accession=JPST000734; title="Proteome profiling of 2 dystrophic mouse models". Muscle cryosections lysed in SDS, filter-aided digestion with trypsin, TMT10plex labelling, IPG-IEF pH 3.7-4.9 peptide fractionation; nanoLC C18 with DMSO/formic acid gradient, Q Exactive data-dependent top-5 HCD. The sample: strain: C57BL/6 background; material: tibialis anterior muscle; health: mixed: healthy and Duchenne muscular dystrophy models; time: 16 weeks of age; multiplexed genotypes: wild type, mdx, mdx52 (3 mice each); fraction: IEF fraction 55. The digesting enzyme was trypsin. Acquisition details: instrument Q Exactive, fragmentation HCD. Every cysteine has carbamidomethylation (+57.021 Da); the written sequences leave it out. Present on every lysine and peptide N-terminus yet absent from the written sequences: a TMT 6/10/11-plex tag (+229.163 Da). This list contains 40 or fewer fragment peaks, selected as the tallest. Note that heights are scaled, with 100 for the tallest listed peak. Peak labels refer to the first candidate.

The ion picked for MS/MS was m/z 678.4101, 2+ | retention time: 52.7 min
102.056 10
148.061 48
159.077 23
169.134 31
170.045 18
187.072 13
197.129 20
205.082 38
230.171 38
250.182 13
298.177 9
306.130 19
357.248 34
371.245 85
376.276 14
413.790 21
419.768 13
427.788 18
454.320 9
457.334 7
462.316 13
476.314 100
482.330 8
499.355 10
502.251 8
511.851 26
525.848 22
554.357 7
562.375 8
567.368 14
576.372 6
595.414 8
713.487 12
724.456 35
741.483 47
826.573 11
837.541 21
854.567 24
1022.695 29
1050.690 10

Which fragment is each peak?
148.061 is y1, 205.082 is y2, 306.130 is y3, 502.251 is y5, 499.355 is b2, 741.483 is b4, 854.567 is b5, 427.788 is b5 2+, 476.314 is b6 2+, 1050.690 is b7, 525.848 is b7 2+, 576.372 is b8 2+, 187.072 is y2-H2O, 482.330 is b2-NH3, 595.414 is b3-NH3, 724.456 is b4-NH3, 837.541 is b5-NH3, 567.368 is b8-H2O 2+, 713.487 is a4, 826.573 is a5, 1022.695 is a7, 159.077 is int(TG), 169.134 is int(PV-CO), 197.129 is int(PV), 298.177 is int(PVT), 102.056 is E immonium, 230.171 is tag ion

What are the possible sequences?
LRLEIPVTGE (firm, 99%)

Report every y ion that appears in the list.
y1, y2, y3 and y5.

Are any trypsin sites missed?
Missed cleavage count: 1; located after R2.

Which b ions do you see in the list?
b2, b4, b5, b6, b7 and b8.

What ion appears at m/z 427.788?
Ion b5 2+ is the peak at m/z 427.788: the first 5 residues (LRLEI), charge 2+.